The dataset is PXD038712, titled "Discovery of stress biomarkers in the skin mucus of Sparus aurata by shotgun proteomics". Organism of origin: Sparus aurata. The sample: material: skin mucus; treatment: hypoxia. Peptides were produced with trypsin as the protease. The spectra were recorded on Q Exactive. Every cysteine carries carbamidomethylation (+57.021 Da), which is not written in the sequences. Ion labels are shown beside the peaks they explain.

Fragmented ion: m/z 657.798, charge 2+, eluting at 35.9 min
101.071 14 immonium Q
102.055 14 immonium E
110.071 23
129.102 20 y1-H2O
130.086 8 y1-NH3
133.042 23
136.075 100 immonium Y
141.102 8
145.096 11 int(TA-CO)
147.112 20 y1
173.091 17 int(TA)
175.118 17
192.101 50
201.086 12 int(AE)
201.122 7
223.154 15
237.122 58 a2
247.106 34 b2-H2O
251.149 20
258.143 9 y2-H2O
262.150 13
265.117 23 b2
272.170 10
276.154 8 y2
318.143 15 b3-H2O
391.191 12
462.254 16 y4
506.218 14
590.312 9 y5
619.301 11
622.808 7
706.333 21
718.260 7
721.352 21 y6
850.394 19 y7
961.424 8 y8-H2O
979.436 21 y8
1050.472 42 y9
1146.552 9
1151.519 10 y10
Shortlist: {"YTAEEMQSVEK": "99%"}
Chemical formula: C55H87N13O22S | Intensity explained: 66% | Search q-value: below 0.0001 | Source protein: AIG1-type G domain-containing protein (A0A671V8N3) | Neutral mass: 1313.581 Da | Order not fixed by the main ion series: S8-V9